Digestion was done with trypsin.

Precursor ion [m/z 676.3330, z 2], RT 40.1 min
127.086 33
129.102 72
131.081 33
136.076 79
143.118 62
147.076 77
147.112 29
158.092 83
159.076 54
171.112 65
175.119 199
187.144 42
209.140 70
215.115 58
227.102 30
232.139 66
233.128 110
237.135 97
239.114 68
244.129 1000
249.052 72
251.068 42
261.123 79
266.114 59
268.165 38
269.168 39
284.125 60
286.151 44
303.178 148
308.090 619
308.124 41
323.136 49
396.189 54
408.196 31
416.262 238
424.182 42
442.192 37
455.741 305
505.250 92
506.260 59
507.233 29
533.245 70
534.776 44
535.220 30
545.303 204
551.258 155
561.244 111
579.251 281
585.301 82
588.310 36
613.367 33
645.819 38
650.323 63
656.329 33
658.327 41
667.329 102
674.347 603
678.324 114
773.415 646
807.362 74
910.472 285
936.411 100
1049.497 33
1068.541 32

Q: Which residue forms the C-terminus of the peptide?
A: It is arginine (R).

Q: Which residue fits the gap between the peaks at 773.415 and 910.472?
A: Here the gap is 137.057, a match for histidine (H) with its residue mass of 137.059.

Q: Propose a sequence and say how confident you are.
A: [Gln->pyro-Glu]-QATGTHVEEIAGR
Confidence: very high

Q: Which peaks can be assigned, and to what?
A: TG-CO internal (131.081) | y1-NH3 (158.092) | TG internal (159.076) | y1 (175.119) | HV-CO internal (209.140) | y2-NH3 (215.115) | y2 (232.139) | HV internal (237.135) | TH internal (239.114) | b3-H2O (266.114) | b3 (284.125) | y3-NH3 (286.151) | y3 (303.178) | b4-H2O (323.136) | y4 (416.262) | b5-H2O (424.182) | b5 (442.192) | y8(2+) (455.741) | y9(2+) (506.260) | y10(2+) (534.776) | y5 (545.303) | a6 (551.258) | b6-H2O (561.244) | b6 (579.251) | y11(2+) (585.301) | a7 (650.323) | y6-H2O (656.329) | p-H2O(2+) (667.329) | y6 (674.347) | b7 (678.324) | y7 (773.415) | b8 (807.362) | y8 (910.472) | b9 (936.411) | b10 (1049.497) | y10 (1068.541)

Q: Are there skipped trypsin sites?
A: None.

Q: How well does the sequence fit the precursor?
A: The m/z should be 676.3337 in theory, so the error is -1.0 ppm.

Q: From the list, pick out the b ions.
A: b3, b5, b6, b7, b8, b9 and b10.